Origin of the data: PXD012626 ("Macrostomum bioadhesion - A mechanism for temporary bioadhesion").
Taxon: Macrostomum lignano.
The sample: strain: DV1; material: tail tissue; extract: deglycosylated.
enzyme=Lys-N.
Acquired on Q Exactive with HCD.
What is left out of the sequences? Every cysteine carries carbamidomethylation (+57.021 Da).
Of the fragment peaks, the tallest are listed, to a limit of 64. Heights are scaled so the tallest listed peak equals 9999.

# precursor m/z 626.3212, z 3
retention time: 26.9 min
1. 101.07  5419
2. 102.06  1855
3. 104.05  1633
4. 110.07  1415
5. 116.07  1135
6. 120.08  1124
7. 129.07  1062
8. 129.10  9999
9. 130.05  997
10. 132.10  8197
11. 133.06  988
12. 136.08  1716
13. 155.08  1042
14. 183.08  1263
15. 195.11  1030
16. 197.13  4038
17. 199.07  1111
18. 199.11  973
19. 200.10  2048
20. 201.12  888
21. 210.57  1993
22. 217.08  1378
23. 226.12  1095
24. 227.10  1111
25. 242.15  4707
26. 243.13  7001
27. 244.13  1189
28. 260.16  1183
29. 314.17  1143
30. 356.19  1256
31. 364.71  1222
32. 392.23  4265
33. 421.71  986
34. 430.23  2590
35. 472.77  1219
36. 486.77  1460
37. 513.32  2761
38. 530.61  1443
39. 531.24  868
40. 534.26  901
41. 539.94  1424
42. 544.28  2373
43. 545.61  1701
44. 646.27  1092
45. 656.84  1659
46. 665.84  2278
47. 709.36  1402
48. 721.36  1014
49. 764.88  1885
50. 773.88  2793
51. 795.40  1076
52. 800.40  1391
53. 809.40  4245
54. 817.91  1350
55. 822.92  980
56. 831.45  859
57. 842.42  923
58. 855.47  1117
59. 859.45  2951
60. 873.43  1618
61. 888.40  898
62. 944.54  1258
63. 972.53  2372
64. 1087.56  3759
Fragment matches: 101.07 is immonium Q | 102.06 is immonium E | 104.05 is immonium M | 132.10 is y1 | 199.07 is int. SE-18 | 200.10 is int. AQ | 217.08 is int. SE | 242.15 is y2-18 | 243.13 is y2-17 | 244.13 is int. DK | 260.16 is y2 | 314.17 is y3-17 | 356.19 is b6-17(2+) | 364.71 is b6(2+) | 421.71 is b7-17(2+) | 430.23 is b7(2+) | 486.77 is b8(2+) | 513.32 is b4 | 544.28 is b9(2+) | 656.84 is b11-18(2+) | 665.84 is b11(2+) | 709.36 is b12(2+) | 764.88 is b13-18(2+) | 773.88 is b13(2+) | 800.40 is b14-18(2+) | 809.40 is b14(2+) | 831.45 is a7 | 842.42 is b7-17 | 859.45 is b7 | 873.43 is b15(2+) | 888.40 is y8-17 | 944.54 is a8 | 972.53 is b8 | 1087.56 is b9
Match: KIRDQSMIDKDSEAQL, almost certain
Modified residues: none; Elemental formula: C77H133N23O29S; Error: +3.1 ppm; Backbone bonds with an ion: 10 of 15; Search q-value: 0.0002; Neutral mass: 1875.942 Da; Residues whose order the peaks leave open: K1-D4, Q5-S6, K10-D11